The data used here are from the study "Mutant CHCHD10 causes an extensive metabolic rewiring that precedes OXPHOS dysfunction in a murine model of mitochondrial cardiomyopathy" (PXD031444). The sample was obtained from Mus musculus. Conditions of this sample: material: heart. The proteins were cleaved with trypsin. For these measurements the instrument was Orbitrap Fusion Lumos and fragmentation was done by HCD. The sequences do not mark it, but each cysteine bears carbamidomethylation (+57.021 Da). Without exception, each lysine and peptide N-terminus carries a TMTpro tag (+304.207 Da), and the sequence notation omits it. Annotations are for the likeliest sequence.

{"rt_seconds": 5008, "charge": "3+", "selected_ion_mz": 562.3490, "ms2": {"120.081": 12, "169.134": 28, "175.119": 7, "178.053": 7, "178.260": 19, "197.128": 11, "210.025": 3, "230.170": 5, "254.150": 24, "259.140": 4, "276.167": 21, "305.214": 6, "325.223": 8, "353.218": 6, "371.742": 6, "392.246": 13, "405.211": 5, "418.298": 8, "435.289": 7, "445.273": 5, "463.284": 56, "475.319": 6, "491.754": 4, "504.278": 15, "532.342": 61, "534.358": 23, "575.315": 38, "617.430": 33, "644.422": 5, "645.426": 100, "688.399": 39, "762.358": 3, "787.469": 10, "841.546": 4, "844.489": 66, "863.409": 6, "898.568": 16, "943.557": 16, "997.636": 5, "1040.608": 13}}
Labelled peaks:
* 175.119 = y1+
* 276.167 = y2+
* 405.211 = y3+
* 504.278 = y4+
* 575.315 = y5+
* 688.399 = y6+
* 787.469 = y7+
* 844.489 = y8+
* 943.557 = y9+
* 1040.608 = y10+
* 418.298 = b1+
* 475.319 = b2+
* 532.342 = b3+
* 645.426 = b4+
* 841.546 = b6+
* 898.568 = b7+
* 997.636 = b8+
* 259.140 = y2-NH3+
* 617.430 = a4+
* 169.134 = internal PV-CO
* 197.128 = internal PV
* 254.150 = internal PVG
* 353.218 = internal PVGV
* 305.214 = tag ion
ID: LGGIPVGVIAVETR
Probability: 99%
Molecular formula: C70[13C]7H134N18[15N]2O21 | Error: +2.6 ppm | Bond coverage: 13 of 13 | Order not fixed by the main ion series: none